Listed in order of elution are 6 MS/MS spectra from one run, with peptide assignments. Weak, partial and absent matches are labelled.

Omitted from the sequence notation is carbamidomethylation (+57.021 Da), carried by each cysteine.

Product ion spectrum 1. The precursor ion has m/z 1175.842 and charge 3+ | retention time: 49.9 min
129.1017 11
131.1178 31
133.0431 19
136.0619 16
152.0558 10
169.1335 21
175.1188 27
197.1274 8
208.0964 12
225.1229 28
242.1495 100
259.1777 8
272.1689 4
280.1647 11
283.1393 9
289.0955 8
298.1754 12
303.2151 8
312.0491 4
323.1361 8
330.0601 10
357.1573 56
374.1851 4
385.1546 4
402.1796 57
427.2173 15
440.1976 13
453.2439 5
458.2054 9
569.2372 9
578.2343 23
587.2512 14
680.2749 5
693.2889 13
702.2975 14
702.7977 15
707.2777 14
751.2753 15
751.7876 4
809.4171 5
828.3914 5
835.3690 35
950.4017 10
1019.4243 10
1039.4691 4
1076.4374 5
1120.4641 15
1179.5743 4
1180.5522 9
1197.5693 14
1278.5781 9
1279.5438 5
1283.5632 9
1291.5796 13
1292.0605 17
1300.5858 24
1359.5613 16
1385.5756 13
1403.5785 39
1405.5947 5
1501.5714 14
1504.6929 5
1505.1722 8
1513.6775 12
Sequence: LQCPVTEPGQGILENTGTEPGETS(ph)DKECNER
Probability: 80%
Alternatives: LQCPVTEPGQGILENTGTEPGET(ph)SDKECNER (prob. 5%)
The site of the modification is ambiguous.
Explained peaks for the leading candidate:
129.1017 11 n/a
131.1178 31 n/a
133.0431 19 imm C(cam)
136.0619 16 n/a
152.0558 10 n/a
169.1335 21 int PV-CO
175.1188 27 y1
197.1274 8 int PV
208.0964 12 n/a
225.1229 28 b2-NH3
242.1495 100 b2
259.1777 8 n/a
272.1689 4 n/a
280.1647 11 int PVT-H2O
283.1393 9 int PGQ
289.0955 8 int QC
298.1754 12 int PVT
303.2151 8 n/a
312.0491 4 n/a
323.1361 8 n/a
330.0601 10 n/a
357.1573 56 int CPV
374.1851 4 a3
385.1546 4 b3-NH3
402.1796 57 b3
427.2173 15 int PVTE
440.1976 13 n/a
453.2439 5 int PGQGI
458.2054 9 int CPVT
569.2372 9 n/a
578.2343 23 y4
587.2512 14 n/a
680.2749 5 n/a
693.2889 13 n/a
702.2975 14 y12-H3PO4²⁺
702.7977 15 y12-H3PO4²⁺ 13C
707.2777 14 y5
751.2753 15 n/a
751.7876 4 n/a
809.4171 5 n/a
828.3914 5 b7
835.3690 35 y6
950.4017 10 y7
1019.4243 10 y8-H3PO4
1039.4691 4 n/a
1076.4374 5 n/a
1120.4641 15 y9-H3PO4
1179.5743 4 n/a
1180.5522 9 n/a
1197.5693 14 n/a
1278.5781 9 n/a
1279.5438 5 n/a
1283.5632 9 n/a
1291.5796 13 n/a
1292.0605 17 n/a
1300.5858 24 y24-H3PO4²⁺
1359.5613 16 n/a
1385.5756 13 n/a
1403.5785 39 y12-H3PO4
1405.5947 5 n/a
1501.5714 14 y12
1504.6929 5 n/a
1505.1722 8 n/a
1513.6775 12 y28-H3PO4²⁺

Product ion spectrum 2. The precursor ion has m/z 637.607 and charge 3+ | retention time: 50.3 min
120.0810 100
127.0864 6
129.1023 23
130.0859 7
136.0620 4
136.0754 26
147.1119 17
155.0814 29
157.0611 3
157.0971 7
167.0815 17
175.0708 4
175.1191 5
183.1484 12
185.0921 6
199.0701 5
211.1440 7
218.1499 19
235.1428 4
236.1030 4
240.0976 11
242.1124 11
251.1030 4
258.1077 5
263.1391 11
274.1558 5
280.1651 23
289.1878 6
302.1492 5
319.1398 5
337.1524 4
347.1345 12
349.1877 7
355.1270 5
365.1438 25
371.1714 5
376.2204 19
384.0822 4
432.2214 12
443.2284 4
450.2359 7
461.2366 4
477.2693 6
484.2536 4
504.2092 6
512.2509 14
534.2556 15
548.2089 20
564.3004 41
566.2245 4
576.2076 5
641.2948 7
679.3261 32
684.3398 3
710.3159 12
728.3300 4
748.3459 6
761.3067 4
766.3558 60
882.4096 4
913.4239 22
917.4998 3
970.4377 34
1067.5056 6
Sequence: ESS(ph)PLYSPGFSDSTSAAK
Probability: 65%
Alternatives: ES(ph)SPLYSPGFSDSTSAAK (prob. 30%)
The site of the modification is ambiguous.
Explained peaks for the leading candidate:
120.0810 100 imm F
127.0864 6 int PG-CO
129.1023 23 y1-H2O
130.0859 7 y1-NH3
136.0620 4 n/a
136.0754 26 imm Y
147.1119 17 y1
155.0814 29 int PG
157.0611 3 n/a
157.0971 7 int SP-CO
167.0815 17 int SP-H2O
175.0708 4 n/a
175.1191 5 n/a
183.1484 12 int PL-CO
185.0921 6 int SP
199.0701 5 b2-H2O
211.1440 7 int PL
218.1499 19 y2
235.1428 4 n/a
236.1030 4 n/a
240.0976 11 n/a
242.1124 11 int SPG
251.1030 4 int YS
258.1077 5 n/a
263.1391 11 n/a
274.1558 5 n/a
280.1651 23 n/a
289.1878 6 y3
302.1492 5 int PGF
319.1398 5 n/a
337.1524 4 n/a
347.1345 12 n/a
349.1877 7 n/a
355.1270 5 n/a
365.1438 25 n/a
371.1714 5 n/a
376.2204 19 y4
384.0822 4 b3
432.2214 12 n/a
443.2284 4 n/a
450.2359 7 n/a
461.2366 4 n/a
477.2693 6 y5
484.2536 4 n/a
504.2092 6 int PGFSD
512.2509 14 n/a
534.2556 15 y11²⁺
548.2089 20 n/a
564.3004 41 y6
566.2245 4 n/a
576.2076 5 b5-H2O
641.2948 7 n/a
679.3261 32 y7
684.3398 3 n/a
710.3159 12 n/a
728.3300 4 n/a
748.3459 6 y8-H2O
761.3067 4 n/a
766.3558 60 y8
882.4096 4 n/a
913.4239 22 y9
917.4998 3 n/a
970.4377 34 y10
1067.5056 6 y11

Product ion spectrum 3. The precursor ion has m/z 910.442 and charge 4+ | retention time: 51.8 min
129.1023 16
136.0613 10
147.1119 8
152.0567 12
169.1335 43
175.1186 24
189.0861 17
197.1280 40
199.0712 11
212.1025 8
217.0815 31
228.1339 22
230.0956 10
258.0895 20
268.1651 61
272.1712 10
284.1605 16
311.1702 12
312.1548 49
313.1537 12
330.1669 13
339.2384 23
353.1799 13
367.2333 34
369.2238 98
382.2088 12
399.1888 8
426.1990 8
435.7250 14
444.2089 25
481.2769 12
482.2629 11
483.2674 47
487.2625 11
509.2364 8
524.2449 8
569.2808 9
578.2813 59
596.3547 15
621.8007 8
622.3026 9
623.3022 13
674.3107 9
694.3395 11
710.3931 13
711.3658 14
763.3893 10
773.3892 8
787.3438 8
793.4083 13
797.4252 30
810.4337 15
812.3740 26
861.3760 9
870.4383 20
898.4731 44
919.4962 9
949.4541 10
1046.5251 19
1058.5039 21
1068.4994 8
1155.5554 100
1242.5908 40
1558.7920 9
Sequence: DTLNPVAVPVSSPTATKPS(ph)PANTASPCTSNINPPR
Probability: 45%
Alternatives: DTLNPVAVPVSS(ph)PTATKPSPANTASPCTSNINPPR (prob. 35%); DTLNPVAVPVS(ph)SPTATKPSPANTASPCTSNINPPR (prob. 10%); DTLNPVAVPVSSPTAT(ph)KPSPANTASPCTSNINPPR (prob. 5%)
The site of the modification is ambiguous.
Explained peaks for the leading candidate:
129.1023 16 n/a
136.0613 10 n/a
147.1119 8 n/a
152.0567 12 n/a
169.1335 43 int PV-CO
175.1186 24 y1
189.0861 17 a2
197.1280 40 int PV
199.0712 11 b2-H2O
212.1025 8 int NP
217.0815 31 b2
228.1339 22 int LN
230.0956 10 int PC-CO
258.0895 20 int PC
268.1651 61 int PVA
272.1712 10 y2
284.1605 16 int PVS
311.1702 12 int NPV
312.1548 49 b3-H2O
313.1537 12 n/a
330.1669 13 b3
339.2384 23 n/a
353.1799 13 n/a
367.2333 34 int PVAV
369.2238 98 y3
382.2088 12 int NPVA
399.1888 8 n/a
426.1990 8 b4-H2O
435.7250 14 n/a
444.2089 25 b4
481.2769 12 n/a
482.2629 11 n/a
483.2674 47 y4
487.2625 11 n/a
509.2364 8 n/a
524.2449 8 n/a
569.2808 9 y10-H2O²⁺
578.2813 59 y10²⁺
596.3547 15 y5
621.8007 8 y11²⁺
622.3026 9 y11²⁺ 13C
623.3022 13 b6-NH3
674.3107 9 n/a
694.3395 11 b7-NH3
710.3931 13 y6
711.3658 14 b7
763.3893 10 n/a
773.3892 8 n/a
787.3438 8 n/a
793.4083 13 b8-NH3
797.4252 30 y7
810.4337 15 b8
812.3740 26 n/a
861.3760 9 n/a
870.4383 20 n/a
898.4731 44 y8
919.4962 9 n/a
949.4541 10 n/a
1046.5251 19 n/a
1058.5039 21 y9
1068.4994 8 n/a
1155.5554 100 y10
1242.5908 40 y11
1558.7920 9 n/a

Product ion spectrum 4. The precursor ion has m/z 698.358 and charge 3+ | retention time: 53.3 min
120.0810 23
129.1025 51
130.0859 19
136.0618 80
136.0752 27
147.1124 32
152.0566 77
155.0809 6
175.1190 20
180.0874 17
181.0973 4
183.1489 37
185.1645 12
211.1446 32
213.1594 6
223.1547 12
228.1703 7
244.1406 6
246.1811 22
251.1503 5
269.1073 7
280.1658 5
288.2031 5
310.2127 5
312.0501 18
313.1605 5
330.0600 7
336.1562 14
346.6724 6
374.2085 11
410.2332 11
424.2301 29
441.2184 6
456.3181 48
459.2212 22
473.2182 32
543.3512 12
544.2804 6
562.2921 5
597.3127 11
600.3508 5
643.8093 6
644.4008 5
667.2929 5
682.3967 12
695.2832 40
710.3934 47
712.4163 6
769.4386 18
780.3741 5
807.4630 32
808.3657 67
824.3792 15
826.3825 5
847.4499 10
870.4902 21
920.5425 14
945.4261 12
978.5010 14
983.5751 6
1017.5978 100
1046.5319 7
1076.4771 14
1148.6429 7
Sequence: RSS(ph)QGVLHMPLYTSPIVK
Probability: 90%
Alternatives: RS(ph)SQGVLHMPLYTSPIVK (prob. 10%)
The site of the modification is ambiguous.
Explained peaks for the leading candidate:
120.0810 23 n/a
129.1025 51 y1-H2O
130.0859 19 y1-NH3
136.0618 80 n/a
136.0752 27 imm Y
147.1124 32 y1
152.0566 77 n/a
155.0809 6 n/a
175.1190 20 n/a
180.0874 17 n/a
181.0973 4 n/a
183.1489 37 int PL-CO
185.1645 12 int VL-CO
211.1446 32 int PL
213.1594 6 int VL
223.1547 12 int LH-CO
228.1703 7 y2-H2O
244.1406 6 b2
246.1811 22 y2
251.1503 5 int LH
269.1073 7 int HM
280.1658 5 n/a
288.2031 5 n/a
310.2127 5 int PIV
312.0501 18 n/a
313.1605 5 b3-H3PO4
330.0600 7 n/a
336.1562 14 n/a
346.6724 6 n/a
374.2085 11 int PLY
410.2332 11 n/a
424.2301 29 b8-H3PO4²⁺
441.2184 6 b4-H3PO4
456.3181 48 y4
459.2212 22 n/a
473.2182 32 b8²⁺
543.3512 12 y5
544.2804 6 n/a
562.2921 5 n/a
597.3127 11 b6-H3PO4
600.3508 5 n/a
643.8093 6 b11²⁺
644.4008 5 y6
667.2929 5 a6
682.3967 12 n/a
695.2832 40 b6
710.3934 47 b7-H3PO4
712.4163 6 n/a
769.4386 18 y14-NH3²⁺
780.3741 5 a7
807.4630 32 y7
808.3657 67 b7
824.3792 15 n/a
826.3825 5 n/a
847.4499 10 b8-H3PO4
870.4902 21 n/a
920.5425 14 y8
945.4261 12 b8
978.5010 14 b9-H3PO4
983.5751 6 n/a
1017.5978 100 y9
1046.5319 7 n/a
1076.4771 14 b9
1148.6429 7 y10

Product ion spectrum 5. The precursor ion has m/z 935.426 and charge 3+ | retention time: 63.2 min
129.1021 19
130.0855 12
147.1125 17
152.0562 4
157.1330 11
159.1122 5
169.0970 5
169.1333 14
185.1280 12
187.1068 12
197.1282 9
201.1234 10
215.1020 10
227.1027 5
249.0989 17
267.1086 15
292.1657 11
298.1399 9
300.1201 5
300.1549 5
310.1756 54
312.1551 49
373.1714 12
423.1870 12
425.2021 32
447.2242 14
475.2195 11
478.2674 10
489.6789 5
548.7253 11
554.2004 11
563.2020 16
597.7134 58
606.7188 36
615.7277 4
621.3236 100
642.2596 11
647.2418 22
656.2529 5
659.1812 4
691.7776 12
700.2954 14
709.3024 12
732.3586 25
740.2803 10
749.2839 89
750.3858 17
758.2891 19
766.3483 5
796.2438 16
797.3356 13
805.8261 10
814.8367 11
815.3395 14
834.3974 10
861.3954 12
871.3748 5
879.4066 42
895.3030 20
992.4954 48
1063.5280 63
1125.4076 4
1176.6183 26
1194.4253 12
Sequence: EHS(ph)NEHVTESVADLLALEEPVDYK
Probability: 99%
Explained peaks:
129.1021 19 y1-H2O
130.0855 12 y1-NH3
147.1125 17 y1
152.0562 4 n/a
157.1330 11 int LA-CO
159.1122 5 int SV-CO
169.0970 5 int SV-H2O
169.1333 14 int PV-CO
185.1280 12 int LA
187.1068 12 int SV
197.1282 9 int PV
201.1234 10 int VT
215.1020 10 int VD
227.1027 5 int EP
249.0989 17 b2-H2O
267.1086 15 b2
292.1657 11 y2-H2O
298.1399 9 n/a
300.1201 5 n/a
300.1549 5 int ADL
310.1756 54 y2
312.1551 49 int PVD
373.1714 12 int SVAD
423.1870 12 n/a
425.2021 32 y3
447.2242 14 n/a
475.2195 11 int PVDY
478.2674 10 n/a
489.6789 5 n/a
548.7253 11 n/a
554.2004 11 n/a
563.2020 16 b9-H2O²⁺
597.7134 58 n/a
606.7188 36 b10-H2O²⁺
615.7277 4 b10²⁺
621.3236 100 y5
642.2596 11 n/a
647.2418 22 n/a
656.2529 5 b11-H2O²⁺
659.1812 4 b5-H2O
691.7776 12 b12-H2O²⁺
700.2954 14 n/a
709.3024 12 b13-H3PO4²⁺
732.3586 25 y6-H2O
740.2803 10 n/a
749.2839 89 b13-H2O²⁺
750.3858 17 n/a
758.2891 19 b13²⁺
766.3483 5 n/a
796.2438 16 b6-H2O
797.3356 13 n/a
805.8261 10 b14-H2O²⁺
814.8367 11 b14²⁺
815.3395 14 b7-H3PO4
834.3974 10 n/a
861.3954 12 y7-H2O
871.3748 5 b15²⁺
879.4066 42 y7
895.3030 20 b7-H2O
992.4954 48 y8
1063.5280 63 y9
1125.4076 4 b9-H2O
1176.6183 26 y10
1194.4253 12 n/a

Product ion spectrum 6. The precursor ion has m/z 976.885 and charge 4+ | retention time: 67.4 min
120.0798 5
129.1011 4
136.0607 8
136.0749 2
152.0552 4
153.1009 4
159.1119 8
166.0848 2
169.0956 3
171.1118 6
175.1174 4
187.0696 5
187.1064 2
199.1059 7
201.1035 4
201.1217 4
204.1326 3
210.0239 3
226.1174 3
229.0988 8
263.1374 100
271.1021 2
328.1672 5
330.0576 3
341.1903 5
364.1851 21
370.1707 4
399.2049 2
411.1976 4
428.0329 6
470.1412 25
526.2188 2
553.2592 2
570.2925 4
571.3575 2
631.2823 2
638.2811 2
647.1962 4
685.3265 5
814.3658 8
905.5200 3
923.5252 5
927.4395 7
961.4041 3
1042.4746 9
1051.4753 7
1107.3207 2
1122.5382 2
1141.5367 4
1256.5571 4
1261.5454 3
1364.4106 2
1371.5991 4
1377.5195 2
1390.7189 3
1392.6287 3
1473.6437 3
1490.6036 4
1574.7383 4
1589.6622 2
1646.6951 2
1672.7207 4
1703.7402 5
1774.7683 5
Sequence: GPQQDS(ph)DS(ph)DDGEALGGNPMVAGFQDDVDIEDQTHGK
Probability: 90%
Explained peaks:
120.0798 5 imm F
129.1011 4 y1-H2O
136.0607 8 n/a
136.0749 2 n/a
152.0552 4 n/a
153.1009 4 n/a
159.1119 8 n/a
166.0848 2 n/a
169.0956 3 n/a
171.1118 6 n/a
175.1174 4 n/a
187.0696 5 n/a
187.1064 2 y2-NH3
199.1059 7 n/a
201.1035 4 n/a
201.1217 4 n/a
204.1326 3 y2
210.0239 3 n/a
226.1174 3 n/a
229.0988 8 n/a
263.1374 100 n/a
271.1021 2 n/a
328.1672 5 int PMV
330.0576 3 n/a
341.1903 5 y3
364.1851 21 n/a
370.1707 4 n/a
399.2049 2 int PMVA
411.1976 4 b4
428.0329 6 n/a
470.1412 25 n/a
526.2188 2 b5
553.2592 2 y5-NH3
570.2925 4 y5
571.3575 2 n/a
631.2823 2 n/a
638.2811 2 n/a
647.1962 4 n/a
685.3265 5 y6
814.3658 8 y7
905.5200 3 n/a
923.5252 5 n/a
927.4395 7 y8
961.4041 3 n/a
1042.4746 9 y9
1051.4753 7 y19²⁺
1107.3207 2 b10-H3PO4
1122.5382 2 n/a
1141.5367 4 y10
1256.5571 4 y11
1261.5454 3 n/a
1364.4106 2 b13-H3PO4
1371.5991 4 y12
1377.5195 2 n/a
1390.7189 3 n/a
1392.6287 3 n/a
1473.6437 3 n/a
1490.6036 4 n/a
1574.7383 4 n/a
1589.6622 2 n/a
1646.6951 2 y14
1672.7207 4 n/a
1703.7402 5 y15
1774.7683 5 y16

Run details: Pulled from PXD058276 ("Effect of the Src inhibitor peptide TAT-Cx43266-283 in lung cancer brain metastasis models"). Sample origin: Mus musculus. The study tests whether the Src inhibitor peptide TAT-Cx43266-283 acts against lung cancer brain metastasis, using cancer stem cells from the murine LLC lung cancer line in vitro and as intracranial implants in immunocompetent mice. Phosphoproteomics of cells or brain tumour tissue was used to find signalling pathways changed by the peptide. Recorded for this sample: extract: phosphopeptides (titanium dioxide enrichment). Peptides were generated by digestion with trypsin. Run on Q Exactive.